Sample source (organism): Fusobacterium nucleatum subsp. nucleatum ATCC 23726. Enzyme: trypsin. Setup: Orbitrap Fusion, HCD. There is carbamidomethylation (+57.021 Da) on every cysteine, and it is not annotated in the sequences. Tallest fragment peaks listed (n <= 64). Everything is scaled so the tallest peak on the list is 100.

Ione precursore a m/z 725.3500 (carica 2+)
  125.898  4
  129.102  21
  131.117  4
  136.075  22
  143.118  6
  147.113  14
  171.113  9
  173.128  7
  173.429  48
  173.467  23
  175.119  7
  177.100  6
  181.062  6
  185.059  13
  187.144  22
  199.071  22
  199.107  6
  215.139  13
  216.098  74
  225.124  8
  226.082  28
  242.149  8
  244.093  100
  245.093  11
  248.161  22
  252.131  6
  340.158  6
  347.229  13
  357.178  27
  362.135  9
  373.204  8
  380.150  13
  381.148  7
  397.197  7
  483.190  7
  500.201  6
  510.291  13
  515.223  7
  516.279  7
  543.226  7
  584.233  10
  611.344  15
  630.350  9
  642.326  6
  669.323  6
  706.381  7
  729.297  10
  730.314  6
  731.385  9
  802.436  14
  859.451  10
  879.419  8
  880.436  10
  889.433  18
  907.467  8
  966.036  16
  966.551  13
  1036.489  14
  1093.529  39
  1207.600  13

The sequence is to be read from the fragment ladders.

Neutral precursor mass: 1448.685 Da, from m/z 725.3500 at charge 2+.

The y-ion series, read from the C-terminus, with a start of 19.018 (water plus a proton):
y1 147.113: +128.095 = K
y2 248.161: +101.048 = T
y3 347.229: +99.068 = V
y4 510.291: +163.062 = Y
y5 611.344: +101.053 = T
y7 889.433: +278.089 = a gap consistent with D + Y, or F + M, or M + M(+15.99)
y8 1036.489: +147.056 = F
y9 1093.529: +57.040 = G
Whole peptide (MH+) minus the last y ion: 356.16 = residues not identified by this step

b ladder as read from the N-terminus, with a proton (1.007) as the base:
b2 244.093: +243.086 = a gap consistent with D + Q, or E + N, or G + W
b3 357.178: +113.085 = L/I

Reading, N- to C-terminus: <gap 243.086>LGF<gap 278.089>TYVTK (unresolved stretches are given as masses). Any L could be I.

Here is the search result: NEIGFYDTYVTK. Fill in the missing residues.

243.086 = NE (calculated 243.086)
278.089 = YD (calculated 278.090)
Its calculated mass is 1448.682 Da, and the precursor gives 1448.685.

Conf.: 0.99
Ion assignments: y1-H2O 129.102 | immonium Y 136.075 | internal IG-CO 143.118 | y1 147.113 | internal IG 171.113 | a2 216.098 | b2-H2O 226.082 | b2 244.093 | y2 248.161 | y3 347.229 | b3 357.178 | internal GFYD 483.190 | y4 510.291 | y5 611.344 | y7 889.433 | y8 1036.489 | y9 1093.529